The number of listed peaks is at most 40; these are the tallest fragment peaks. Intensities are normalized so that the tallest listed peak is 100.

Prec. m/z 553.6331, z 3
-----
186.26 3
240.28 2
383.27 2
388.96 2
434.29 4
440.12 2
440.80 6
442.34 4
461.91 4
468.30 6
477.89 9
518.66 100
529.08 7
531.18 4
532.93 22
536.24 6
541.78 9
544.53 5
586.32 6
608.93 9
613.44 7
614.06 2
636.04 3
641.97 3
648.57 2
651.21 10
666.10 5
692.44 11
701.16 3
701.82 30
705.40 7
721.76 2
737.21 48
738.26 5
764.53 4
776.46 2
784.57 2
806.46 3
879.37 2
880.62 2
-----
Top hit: GITRQEVVAGDVGTTR (0.99)
Modified residues: none | Precursor error: +1.6 ppm | Backbone bonds with an ion: 5 of 15 | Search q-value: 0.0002 | Observed mass: 1657.877 Da | Residues whose order the peaks leave open: G1-V8, G10-V12, T15-R16
Marked peaks:
* 434.29 = y4
* 442.34 = b8++
* 477.89 = b9++
* 613.44 = b12++
* 641.97 = b13++
* 692.44 = b14++
* 705.40 = y7
* 776.46 = y8

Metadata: For digestion, trypsin was used. Fragment m/z values are accurate only to about 0.5.